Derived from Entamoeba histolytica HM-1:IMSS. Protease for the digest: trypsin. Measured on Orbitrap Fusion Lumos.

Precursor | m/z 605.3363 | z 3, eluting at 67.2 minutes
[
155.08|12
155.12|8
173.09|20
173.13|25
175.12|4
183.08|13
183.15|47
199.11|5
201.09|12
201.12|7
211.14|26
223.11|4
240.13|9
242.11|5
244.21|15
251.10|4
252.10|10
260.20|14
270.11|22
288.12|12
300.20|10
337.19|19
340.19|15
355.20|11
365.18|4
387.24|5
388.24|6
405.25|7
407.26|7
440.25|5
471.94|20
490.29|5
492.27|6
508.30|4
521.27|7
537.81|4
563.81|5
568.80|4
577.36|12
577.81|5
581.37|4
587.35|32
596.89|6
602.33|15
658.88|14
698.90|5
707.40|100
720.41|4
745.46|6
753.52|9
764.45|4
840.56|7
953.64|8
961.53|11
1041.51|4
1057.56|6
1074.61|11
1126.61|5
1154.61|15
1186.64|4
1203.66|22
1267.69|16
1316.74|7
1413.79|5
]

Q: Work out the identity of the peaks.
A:
y2 +LK 260.20
y6 745.46
y8 +TD 961.53
y9 +L 1074.61
y9^2+ 537.81
y10 +E 1203.66
y10^2+ 602.33
y11 +I 1316.74
y11^2+ 658.88
y12 +P 1413.79
y12^2+ 707.40
b2 +EA 201.09
b3 +S 288.12
b2-18 183.08
b3-18 270.11
a2 173.09
internal-PIE 340.19

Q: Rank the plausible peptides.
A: EASIPIELTDRESLLK
Conf.: almost certain, 99%